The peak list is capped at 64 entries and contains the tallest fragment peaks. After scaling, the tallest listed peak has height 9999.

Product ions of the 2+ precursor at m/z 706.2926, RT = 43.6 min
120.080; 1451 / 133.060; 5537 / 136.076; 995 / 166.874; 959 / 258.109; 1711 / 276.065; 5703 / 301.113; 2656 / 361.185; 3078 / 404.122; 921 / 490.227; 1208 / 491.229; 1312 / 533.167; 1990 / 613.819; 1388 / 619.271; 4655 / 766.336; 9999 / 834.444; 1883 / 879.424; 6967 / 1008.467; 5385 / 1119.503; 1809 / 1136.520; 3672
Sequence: DC[Carbamidomethyl]QELFEEGER (confident, 99%)
Formula: C57H86N16O24S; Theoretical neutral mass: 1410.5722 Da; Precursor mass error: -1.1 ppm; Protein: Angiopoietin like 4 (ANGPTL4, A0A8C0NFB0); Residues: 192-202
Peaks accounted for:
* 361.19 = y3
* 490.23 = y4
* 619.27 = y5
* 766.34 = y6
* 879.42 = y7
* 1008.47 = y8
* 1136.52 = y9
* 276.07 = b2
* 404.12 = b3
* 533.17 = b4
* 1119.50 = y9-NH3
* 258.11 = QE internal
* 120.08 = imm(F)

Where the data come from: Source species: Canis lupus familiaris. Proteins were proteolysed with trypsin. The instrument was Q Exactive.